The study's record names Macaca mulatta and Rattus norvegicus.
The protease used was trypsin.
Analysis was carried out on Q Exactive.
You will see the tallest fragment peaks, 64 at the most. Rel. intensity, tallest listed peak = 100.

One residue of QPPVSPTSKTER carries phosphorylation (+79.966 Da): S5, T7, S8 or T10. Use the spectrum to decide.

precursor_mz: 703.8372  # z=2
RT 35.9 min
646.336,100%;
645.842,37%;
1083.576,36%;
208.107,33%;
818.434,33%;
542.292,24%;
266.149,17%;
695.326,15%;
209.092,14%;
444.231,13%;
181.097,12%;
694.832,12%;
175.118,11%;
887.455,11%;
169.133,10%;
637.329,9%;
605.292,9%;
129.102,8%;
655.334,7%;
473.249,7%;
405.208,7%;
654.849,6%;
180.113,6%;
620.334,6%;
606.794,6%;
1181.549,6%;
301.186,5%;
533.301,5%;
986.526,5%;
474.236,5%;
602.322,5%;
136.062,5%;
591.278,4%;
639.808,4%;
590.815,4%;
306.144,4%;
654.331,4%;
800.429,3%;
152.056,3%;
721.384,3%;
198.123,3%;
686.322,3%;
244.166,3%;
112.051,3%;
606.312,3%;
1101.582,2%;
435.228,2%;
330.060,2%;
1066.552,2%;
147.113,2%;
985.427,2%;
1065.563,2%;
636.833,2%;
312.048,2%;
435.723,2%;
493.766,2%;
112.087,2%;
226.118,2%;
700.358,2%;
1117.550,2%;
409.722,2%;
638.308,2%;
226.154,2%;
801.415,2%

The modification is placed on S5, which gives QPPVS[Phospho]PTSKTER. On the basis of y7(2+) at 409.722, y6 at 721.384 and y7 at 818.434, the site that fits is S5, not T7. The signal assigned to y5 at 620.334, y6 at 721.384 and y7 at 818.434 is compatible with S5 and not with S8. With the modification on S5 there is a fit to y4 at 533.301, y5 at 620.334 and y7 at 818.434; with it on T10 there is not.

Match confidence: 0.99
Fragment assignments: 175.118 y1; 405.208 y3; 533.301 y4; 620.334 y5; 721.384 y6; 818.434 y7; 409.722 y7(2+); 985.427 y8; 1181.549 y10; 591.278 y10(2+); 639.808 y11(2+); 226.118 b2; 602.322 y5-H2O; 800.429 y7-H2O; 801.415 y7-NH3; 887.455 y8-H3PO4; 444.231 y8-H3PO4(2+); 986.526 y9-H3PO4; 493.766 y9-H3PO4(2+); 1083.576 y10-H3PO4; 542.292 y10-H3PO4(2+); 590.815 y11-H3PO4(2+); 208.107 b2-H2O; 209.092 b2-NH3; 306.144 b3-NH3; 198.123 a2; 654.849 parent-H3PO4(2+); 694.832 parent-H2O(2+); 695.326 parent-NH3(2+); 112.087 imm. R-NH3